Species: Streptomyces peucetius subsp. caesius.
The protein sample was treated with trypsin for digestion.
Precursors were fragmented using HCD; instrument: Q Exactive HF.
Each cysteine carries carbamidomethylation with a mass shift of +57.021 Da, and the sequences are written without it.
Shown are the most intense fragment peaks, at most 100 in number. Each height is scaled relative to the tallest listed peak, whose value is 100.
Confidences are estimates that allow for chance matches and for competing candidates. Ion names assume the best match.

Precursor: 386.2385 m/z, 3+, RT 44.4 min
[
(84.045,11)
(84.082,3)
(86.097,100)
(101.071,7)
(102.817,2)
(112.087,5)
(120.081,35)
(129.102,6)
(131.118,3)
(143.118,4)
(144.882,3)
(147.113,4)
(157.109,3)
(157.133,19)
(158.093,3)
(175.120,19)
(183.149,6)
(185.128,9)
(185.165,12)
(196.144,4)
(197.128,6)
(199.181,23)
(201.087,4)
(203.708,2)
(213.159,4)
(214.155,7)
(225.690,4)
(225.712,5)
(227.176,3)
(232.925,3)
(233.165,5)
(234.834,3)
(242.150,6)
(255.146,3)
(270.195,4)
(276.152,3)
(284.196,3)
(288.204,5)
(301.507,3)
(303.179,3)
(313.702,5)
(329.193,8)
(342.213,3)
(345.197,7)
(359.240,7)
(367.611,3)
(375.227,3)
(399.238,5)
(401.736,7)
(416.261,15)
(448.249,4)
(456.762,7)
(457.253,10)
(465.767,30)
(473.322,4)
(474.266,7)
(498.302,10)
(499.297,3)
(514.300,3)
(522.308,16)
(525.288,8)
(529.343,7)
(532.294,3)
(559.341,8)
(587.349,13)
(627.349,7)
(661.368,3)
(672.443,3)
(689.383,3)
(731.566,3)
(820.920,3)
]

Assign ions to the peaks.
imm Q-NH3 (84.045), imm L/I (86.097), imm Q (101.071), imm R-NH3 (112.087), imm F (120.081), y1-H2O (157.109), y1-NH3 (158.093), y1 (175.120), a2 (199.181), int. LQ-CO (214.155), b2 (227.176), int. LQ (242.150), y3 (329.193), y6++ (345.197), y7++ (401.736), y8-NH3++ (457.253), y8++ (465.767), y9++ (522.308), y5-NH3 (525.288), y6 (689.383)

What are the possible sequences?
LLQLFGRPGR (confidence 99%)

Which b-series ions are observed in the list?
b2.

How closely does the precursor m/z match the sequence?
Taking 386.2365 as the calculated m/z, the error equals +5.2 ppm.